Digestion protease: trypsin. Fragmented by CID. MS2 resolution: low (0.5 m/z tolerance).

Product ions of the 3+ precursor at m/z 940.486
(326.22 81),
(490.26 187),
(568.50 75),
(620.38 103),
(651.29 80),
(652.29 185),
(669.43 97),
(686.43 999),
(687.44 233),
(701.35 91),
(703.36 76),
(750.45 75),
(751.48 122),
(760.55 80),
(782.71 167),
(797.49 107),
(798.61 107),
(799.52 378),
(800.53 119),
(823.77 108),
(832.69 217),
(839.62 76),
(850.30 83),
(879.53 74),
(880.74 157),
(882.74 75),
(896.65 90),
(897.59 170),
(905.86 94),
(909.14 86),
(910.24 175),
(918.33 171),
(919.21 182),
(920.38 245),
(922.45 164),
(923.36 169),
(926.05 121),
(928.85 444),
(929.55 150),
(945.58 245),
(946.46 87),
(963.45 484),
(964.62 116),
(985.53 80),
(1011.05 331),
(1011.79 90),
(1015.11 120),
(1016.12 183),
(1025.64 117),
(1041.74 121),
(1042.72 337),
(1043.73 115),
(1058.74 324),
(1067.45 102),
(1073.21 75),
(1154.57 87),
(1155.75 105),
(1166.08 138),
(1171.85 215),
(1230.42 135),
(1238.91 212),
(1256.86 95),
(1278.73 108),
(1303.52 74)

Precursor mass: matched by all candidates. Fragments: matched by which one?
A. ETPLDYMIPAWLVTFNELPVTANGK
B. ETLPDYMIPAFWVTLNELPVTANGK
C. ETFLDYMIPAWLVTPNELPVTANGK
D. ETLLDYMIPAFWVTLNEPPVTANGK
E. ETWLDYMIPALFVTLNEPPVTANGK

B, which is ETLPDYMIPAFWVTLNELPVTANGK. Match counts for b and y ions: 10 for A, 13 for B, 7 for C, 5 for D and 4 for E.

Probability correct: 0.99
Fragment annotation: y7 at 686.43, b8 at 963.45, y17²⁺ at 928.85, y8 at 799.52, y10 at 1042.72, b17²⁺ at 1011.05, b18-H2O²⁺ at 1058.74, y7 iso1 at 687.44, y22²⁺ at 1238.91, y5 at 490.26, b13²⁺ at 782.71, y16²⁺ or b15-H2O²⁺ at 880.74, y8 iso1 at 800.53, b8 iso1 at 964.62, y10 iso1 at 1043.73, b11 at 1278.73, y11 at 1155.75, y7-NH3 or y13-H2O²⁺ at 669.43, y12 at 1256.86, b6-H2O at 701.35, b7 at 850.30, b3-H2O at 326.22, y18²⁺ at 985.53